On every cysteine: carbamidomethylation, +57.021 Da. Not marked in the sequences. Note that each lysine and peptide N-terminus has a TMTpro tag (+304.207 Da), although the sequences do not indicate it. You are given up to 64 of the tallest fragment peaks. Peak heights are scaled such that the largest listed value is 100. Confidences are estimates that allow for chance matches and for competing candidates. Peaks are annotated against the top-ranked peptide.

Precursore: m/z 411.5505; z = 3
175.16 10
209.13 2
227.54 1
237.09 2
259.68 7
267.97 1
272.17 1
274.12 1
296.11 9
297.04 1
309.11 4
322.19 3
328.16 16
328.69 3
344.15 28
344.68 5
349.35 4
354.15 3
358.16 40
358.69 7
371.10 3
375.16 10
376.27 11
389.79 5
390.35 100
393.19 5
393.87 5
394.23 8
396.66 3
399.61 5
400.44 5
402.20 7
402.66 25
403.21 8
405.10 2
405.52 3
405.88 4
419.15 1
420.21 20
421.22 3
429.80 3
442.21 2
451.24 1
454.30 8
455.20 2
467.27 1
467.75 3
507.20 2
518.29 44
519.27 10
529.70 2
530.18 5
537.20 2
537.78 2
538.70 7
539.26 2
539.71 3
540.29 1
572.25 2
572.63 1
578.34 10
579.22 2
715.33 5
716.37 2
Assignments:
175.16 → y1 +R
322.19 → y2 +M[Oxidation]
518.29 → y4 +PV
259.68 → y4++
328.16 → y5++ +H
420.21 → b1 +D
578.34 → b3 +TG
715.33 → b4 +H
358.16 → b4++
519.27 → y4 13C
579.22 → b3 13C
716.37 → b4 13C
Interpretation: DTGHPVM[Oxidation]R (99%)
Modified residues: oxidation on M7; Molecular formula: C45[13C]7H86N14[15N]2O16S; Calculated mass: 1231.6304 Da; Error: -0.6 ppm; Explained intensity: 33%; Backbone bonds with an ion: 5 of 7; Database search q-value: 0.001; Species: Streptomyces formicae; Observed mass: 1231.630 Da

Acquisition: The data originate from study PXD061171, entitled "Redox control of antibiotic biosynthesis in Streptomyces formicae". The specimen is from Streptomyces formicae. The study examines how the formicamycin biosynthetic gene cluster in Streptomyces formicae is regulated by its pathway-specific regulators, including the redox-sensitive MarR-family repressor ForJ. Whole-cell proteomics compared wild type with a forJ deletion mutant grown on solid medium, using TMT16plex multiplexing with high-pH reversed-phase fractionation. Sample conditions: material: whole-cell biomass; medium: SFM agar; time: 5 days growth. Protein digestion was performed with trypsin. The fragmentation method was CID, and the measurements were made on Orbitrap Eclipse. MS2 resolution: low (0.5 m/z tolerance).